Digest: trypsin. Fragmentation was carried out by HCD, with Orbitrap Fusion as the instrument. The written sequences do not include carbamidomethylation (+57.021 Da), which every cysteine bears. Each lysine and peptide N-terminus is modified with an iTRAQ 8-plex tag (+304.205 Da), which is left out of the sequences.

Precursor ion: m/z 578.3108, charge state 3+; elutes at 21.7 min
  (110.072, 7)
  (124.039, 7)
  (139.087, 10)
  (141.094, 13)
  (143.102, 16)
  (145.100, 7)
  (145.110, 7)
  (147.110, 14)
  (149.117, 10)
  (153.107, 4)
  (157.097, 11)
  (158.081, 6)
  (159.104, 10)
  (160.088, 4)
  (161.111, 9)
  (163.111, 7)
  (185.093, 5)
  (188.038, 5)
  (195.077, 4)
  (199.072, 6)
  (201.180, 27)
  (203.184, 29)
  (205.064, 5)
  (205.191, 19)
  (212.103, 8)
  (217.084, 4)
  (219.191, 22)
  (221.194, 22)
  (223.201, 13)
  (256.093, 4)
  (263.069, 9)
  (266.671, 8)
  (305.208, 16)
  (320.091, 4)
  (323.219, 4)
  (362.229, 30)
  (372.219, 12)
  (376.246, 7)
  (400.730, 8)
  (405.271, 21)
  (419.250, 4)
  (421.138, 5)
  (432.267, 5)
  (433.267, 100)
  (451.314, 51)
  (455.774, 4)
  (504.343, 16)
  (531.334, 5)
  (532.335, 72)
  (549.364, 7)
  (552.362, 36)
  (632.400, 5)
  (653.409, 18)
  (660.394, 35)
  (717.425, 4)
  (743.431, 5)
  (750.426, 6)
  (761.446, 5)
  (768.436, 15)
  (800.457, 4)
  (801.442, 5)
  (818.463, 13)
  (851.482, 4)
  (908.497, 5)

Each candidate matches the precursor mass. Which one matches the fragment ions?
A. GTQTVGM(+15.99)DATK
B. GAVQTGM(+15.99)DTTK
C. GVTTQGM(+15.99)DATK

B, sequence GAVQTGM(+15.99)DTTK.

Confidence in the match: 0.99
Matched peaks:
205.064,GM(+15.99) internal
263.069,M(+15.99)D internal
320.091,GM(+15.99)D internal
362.229,b1+
405.271,a2+
421.138,TGM(+15.99)D internal
433.267,b2+
451.314,y1+
504.343,a3+
532.335,b3+
552.362,y2+
632.400,a4+
653.409,y3+
660.394,b4+
743.431,b5-H2O+
750.426,y4-H2O+
761.446,b5+
768.436,y4+
800.457,b6-H2O+
801.442,b6-NH3+
818.463,b6+
908.497,y6-CH4SO+